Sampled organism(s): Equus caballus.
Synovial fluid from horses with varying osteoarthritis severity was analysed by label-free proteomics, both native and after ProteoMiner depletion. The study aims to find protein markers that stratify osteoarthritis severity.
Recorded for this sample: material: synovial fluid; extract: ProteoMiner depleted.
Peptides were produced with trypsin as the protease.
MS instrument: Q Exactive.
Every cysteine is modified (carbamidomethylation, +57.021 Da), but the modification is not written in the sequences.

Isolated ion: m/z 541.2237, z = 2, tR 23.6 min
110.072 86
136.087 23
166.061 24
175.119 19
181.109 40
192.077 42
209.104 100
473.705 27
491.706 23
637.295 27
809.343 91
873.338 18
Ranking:
1) AHGDSEYM[Oxidation]R - 0.90
Theoretical neutral mass: 1080.4295 Da
Precursor mass error: +3.1 ppm
Share of listed intensity explained: 73%
Backbone bonds with an ion: 2 of 8
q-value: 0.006
Protein's organism: Equus caballus
What each peak is:
110.072 imm. H
175.119 y1+
181.109 a2+
209.104 b2+
637.295 y5-CH4SO+
809.343 y7-CH4SO+
873.338 y7+